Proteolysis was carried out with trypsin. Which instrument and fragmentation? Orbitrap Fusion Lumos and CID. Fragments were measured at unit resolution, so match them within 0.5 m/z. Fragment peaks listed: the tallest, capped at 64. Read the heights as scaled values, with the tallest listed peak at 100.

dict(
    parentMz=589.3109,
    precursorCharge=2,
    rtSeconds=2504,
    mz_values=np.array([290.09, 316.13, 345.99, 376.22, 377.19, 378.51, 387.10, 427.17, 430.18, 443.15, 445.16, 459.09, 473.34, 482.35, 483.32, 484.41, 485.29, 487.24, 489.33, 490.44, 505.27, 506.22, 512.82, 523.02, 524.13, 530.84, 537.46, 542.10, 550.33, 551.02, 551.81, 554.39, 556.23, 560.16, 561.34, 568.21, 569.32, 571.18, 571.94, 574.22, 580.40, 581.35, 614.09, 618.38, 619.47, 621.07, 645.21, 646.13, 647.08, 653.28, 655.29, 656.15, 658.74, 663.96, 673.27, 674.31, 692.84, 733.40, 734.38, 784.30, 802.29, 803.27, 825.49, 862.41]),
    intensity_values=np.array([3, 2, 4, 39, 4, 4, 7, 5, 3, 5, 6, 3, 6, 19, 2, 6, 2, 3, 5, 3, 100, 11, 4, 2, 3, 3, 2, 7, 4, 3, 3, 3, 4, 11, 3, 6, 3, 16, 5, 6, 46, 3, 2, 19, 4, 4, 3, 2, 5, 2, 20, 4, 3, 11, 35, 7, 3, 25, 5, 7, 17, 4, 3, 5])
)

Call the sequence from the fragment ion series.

Since the precursor at m/z 589.3109 has charge 2+, its neutral mass is 1176.607 Da.

y ions read from the C-terminal end; the starting point is water plus a proton (19.018):
y1 376.22: +357.20 = K(+229.16)
y2 505.27: +129.05 = E
y3 618.38: +113.11 = L/I
y4 733.40: +115.02 = D
y5 862.41: +129.01 = E
From the end of the y ladder to the whole peptide (MH+): 315.20 = a mass that would fit E + W

b series, N-terminal residue first, counted from a proton (1.007):
b 316.13: +315.12 = a mass that would fit E + W
b 445.16: +129.03 = E
b 560.16: +115.00 = D
b 673.27: +113.11 = L/I
b 802.29: +129.02 = E
The gap from the last b ion to the whole peptide (MH+, less water) is 357.31, which corresponds to K(+229.16)

Result: [315.12]EDLEK(+229.16), incomplete where a mass is shown. L stands for leucine or isoleucine, which have the same mass.

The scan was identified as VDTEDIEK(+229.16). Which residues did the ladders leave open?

315.12 = VDT (calculated 315.143)
Calculated mass 1176.608 Da; observed 1176.607 Da.

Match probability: 99%
Peak annotations: {"316.13": "b3", "376.22": "y1", "377.19": "y1 isotope", "427.17": "b4-H2O", "445.16": "b4", "482.35": "y6++", "487.24": "y2-H2O", "505.27": "y2", "506.22": "y2 isotope", "560.16": "b5", "561.34": "b5 isotope", "580.40": "p-H2O++", "618.38": "y3", "619.47": "y3 isotope", "655.29": "b6-H2O", "656.15": "b6-H2O isotope", "673.27": "b6", "674.31": "b6 isotope", "733.40": "y4", "734.38": "y4 isotope", "784.30": "b7-H2O", "802.29": "b7", "803.27": "b7 isotope", "862.41": "y5"}